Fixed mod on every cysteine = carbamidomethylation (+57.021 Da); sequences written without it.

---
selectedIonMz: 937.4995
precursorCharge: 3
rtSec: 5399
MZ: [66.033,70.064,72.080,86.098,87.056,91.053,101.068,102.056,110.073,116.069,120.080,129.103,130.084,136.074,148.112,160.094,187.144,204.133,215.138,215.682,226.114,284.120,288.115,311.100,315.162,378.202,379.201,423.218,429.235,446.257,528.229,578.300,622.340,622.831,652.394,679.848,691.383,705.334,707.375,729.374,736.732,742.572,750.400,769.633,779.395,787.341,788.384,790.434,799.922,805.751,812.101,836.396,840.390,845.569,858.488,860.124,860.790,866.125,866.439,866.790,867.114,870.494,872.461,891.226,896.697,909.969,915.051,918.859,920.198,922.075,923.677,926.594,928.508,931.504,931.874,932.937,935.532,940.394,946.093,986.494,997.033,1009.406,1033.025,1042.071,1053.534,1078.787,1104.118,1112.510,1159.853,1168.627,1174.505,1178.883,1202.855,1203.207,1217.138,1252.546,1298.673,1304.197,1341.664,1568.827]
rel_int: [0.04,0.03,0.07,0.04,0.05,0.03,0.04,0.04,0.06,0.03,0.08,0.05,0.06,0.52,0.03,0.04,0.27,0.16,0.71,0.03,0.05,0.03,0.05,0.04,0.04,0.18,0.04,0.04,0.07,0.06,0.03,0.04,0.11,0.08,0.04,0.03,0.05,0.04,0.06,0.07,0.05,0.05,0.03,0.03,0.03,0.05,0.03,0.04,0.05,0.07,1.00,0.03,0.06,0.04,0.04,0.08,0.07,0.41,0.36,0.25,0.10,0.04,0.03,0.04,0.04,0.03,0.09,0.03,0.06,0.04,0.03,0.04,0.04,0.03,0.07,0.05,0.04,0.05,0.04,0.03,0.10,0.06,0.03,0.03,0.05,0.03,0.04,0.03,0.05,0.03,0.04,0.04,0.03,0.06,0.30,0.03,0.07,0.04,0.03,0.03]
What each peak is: 70.06 [imm P], 72.08 [imm V], 86.10 [imm L/I], 102.06 [imm E], 110.07 [imm H], 129.10 [y1-H2O], 130.08 [y1-NH3], 136.07 [imm Y], 187.14 [a2], 204.13 [y2], 215.14 [b2], 288.12 [int. ADT], 315.16 [y3-H2O], 378.20 [b3], 429.24 [y8^2], 446.26 [y4], 622.34 [y12^2], 679.85 [y13^2], 691.38 [b12^2], 705.33 [b6], 729.37 [y7], 928.51 [y18^2], 931.50 [prec-H2O^3], 997.03 [y19^2], 1104.12 [y21^2], 1168.63 [y22^2], 1217.14 [y23^2], 1298.67 [y24^2], 1304.20 [b24^2], 1341.66 [y13-NH3]
Top candidate: TLYPETIHIVTLADTGVEKPADLEGK
P(correct): 0.99
Other contenders: none
Molecular formula: C126H204N30O42
Monoisotopic mass: 2809.4749 Da
Specificity: one end was not made by the enzyme
Order not shown by the fragments: T1-L2, I9-L12, T15-E18, P20-D22, L23-E24, G25-K26

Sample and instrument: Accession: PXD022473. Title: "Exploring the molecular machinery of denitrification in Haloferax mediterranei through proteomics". organism=Haloferax mediterranei ATCC 33500. Experimental condition: strain: R-4 (ATCC 33500); material: membrane fraction (detergent micelles); genotype: wild type; treatment: anaerobic with 50 mM nitrate (denitrifying); time: 6 days anaerobic incubation; medium: 20% salt water with 0.5% yeast extract; extract: Triton X-100 solubilised membrane proteins; method: reversed-phase peptide LC, positive ESI QTOF, Auto MS/MS. The digest was prepared with trypsin. Method used for fragmentation: CID.